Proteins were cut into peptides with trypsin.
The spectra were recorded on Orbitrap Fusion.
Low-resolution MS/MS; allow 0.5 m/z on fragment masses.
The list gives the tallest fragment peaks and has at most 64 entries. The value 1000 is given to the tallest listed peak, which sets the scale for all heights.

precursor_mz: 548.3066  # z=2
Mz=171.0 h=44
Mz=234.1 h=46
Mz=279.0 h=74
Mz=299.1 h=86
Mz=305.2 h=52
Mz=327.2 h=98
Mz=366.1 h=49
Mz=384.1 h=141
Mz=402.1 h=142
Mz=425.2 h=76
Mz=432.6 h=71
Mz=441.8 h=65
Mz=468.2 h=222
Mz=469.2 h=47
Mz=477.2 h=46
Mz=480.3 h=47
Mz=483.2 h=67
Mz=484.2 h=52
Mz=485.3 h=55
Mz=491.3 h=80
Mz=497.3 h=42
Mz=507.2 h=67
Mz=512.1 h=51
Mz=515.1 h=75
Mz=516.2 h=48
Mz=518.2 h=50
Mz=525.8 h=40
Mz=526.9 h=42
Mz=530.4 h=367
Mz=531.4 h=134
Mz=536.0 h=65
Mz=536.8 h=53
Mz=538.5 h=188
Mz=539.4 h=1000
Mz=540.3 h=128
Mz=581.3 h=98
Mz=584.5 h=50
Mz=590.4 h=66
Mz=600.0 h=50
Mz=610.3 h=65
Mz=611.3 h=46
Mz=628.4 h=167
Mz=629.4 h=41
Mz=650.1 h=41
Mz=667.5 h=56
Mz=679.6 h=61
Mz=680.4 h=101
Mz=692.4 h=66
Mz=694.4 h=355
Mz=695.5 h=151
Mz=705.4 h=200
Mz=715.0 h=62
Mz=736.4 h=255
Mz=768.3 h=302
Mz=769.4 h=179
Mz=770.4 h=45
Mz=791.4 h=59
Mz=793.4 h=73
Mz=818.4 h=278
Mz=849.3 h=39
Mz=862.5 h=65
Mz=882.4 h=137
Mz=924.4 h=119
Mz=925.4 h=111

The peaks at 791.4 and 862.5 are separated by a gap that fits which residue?
Taking the difference yields 71.1, in agreement with alanine (A), residue mass 71.0.

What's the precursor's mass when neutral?
1094.599 Da [(m/z − 1.00728) × 2].

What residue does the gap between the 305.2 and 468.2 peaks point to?
The separation is 163.0, consistent with tyrosine (Y) at residue mass 163.1.

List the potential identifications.
GGSTVLLYASK
Confidence in the match: very strong
Other possibilities: none

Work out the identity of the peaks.
y2 = 234.1; y3 = 305.2; y4 = 468.2; y5 = 581.3; y6 = 694.4; y9++ = 491.3; b5 = 402.1; b7 = 628.4; b8 = 791.4; b9 = 862.5; b5-H2O = 384.1; b6-H2O = 497.3; b7-H2O = 610.3; prec-H2O++ = 539.4; y4 isotope = 469.2; b7 isotope = 629.4; y6 isotope = 695.5

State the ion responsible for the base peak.
Ion: prec-H2O++. m/z: 539.4. Corresponds to the whole peptide after loss of water.